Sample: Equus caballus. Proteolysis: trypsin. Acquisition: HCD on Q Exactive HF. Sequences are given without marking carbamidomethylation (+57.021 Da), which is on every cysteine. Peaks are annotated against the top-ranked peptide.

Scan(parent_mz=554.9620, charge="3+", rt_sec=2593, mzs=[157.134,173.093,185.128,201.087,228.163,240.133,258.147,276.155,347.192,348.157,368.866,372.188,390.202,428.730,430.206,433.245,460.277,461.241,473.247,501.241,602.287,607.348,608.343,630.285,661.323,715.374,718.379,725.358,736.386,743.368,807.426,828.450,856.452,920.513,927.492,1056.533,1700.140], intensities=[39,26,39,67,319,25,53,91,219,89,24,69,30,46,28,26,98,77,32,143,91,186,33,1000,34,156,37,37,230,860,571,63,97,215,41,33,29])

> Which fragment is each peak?
mz,ion
630.285,b6
743.368,b7
807.426,y7
736.386,y6
347.192,y3
920.513,y8
607.348,y5
715.374,a7
501.241,b5
460.277,y4
856.452,b8
602.287,a6
276.155,y2
348.157,int AEF
461.241,int LAEF
372.188,b7^2
201.087,int AE
258.147,y2-H2O
428.730,b8^2
927.492,b9
157.134,int LA-CO
185.128,int LA
718.379,y6-H2O
725.358,b7-H2O
1056.533,b10
473.247,a5
390.202,int EFL
430.206,b4
173.093,int AE-CO

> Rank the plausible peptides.
RDTGAELLAEFLAEK
ID confidence: near certain, 99%

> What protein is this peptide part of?
Sulfhydryl oxidase (QSOX1, A0A9L0S1K0), residues 659 to 673.

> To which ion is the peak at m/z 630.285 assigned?
m/z 630.285 is identified as b6, representing the first 6 residues (RDTGAE), charge 1+.

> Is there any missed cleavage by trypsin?
1, namely after R1.

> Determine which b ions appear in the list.
b4, b5, b6, b7, b8, b9 and b10.